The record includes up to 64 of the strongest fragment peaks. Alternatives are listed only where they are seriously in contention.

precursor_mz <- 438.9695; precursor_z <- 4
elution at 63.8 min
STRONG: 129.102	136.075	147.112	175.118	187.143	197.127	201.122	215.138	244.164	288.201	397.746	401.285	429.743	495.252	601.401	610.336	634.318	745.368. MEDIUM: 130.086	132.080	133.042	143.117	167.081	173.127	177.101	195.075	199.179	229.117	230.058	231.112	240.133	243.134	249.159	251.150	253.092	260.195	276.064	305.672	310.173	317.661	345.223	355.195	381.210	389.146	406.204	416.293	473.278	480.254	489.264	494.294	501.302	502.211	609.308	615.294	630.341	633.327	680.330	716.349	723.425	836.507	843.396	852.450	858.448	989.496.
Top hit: VC[+57.0215]DIYLHDKDLAYK
ID confidence: almost certain
PTMs: carbamidomethylation on C2
Error: -3.6 ppm
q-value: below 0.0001
Taxon: Mytilus edulis
Measured neutral mass: 1751.849 Da
Order not shown by the fragments: V1-I4, Y5-L6, D8-D10
Fragment assignments: y1 = 147.112 | y2 = 310.173 | y3 = 381.210 | y4 = 494.294 | y7 = 852.450 | y8 = 989.496 | y8^2 = 495.252 | y10^2 = 633.327 | y1-H2O = 129.102 | y1-NH3 = 130.086 | imm(C(cam)) = 133.042 | imm(Y) = 136.075

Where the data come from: Sampled organism(s): Mytilus edulis. Protease for the digest: trypsin. Acquisition was done on Q Exactive.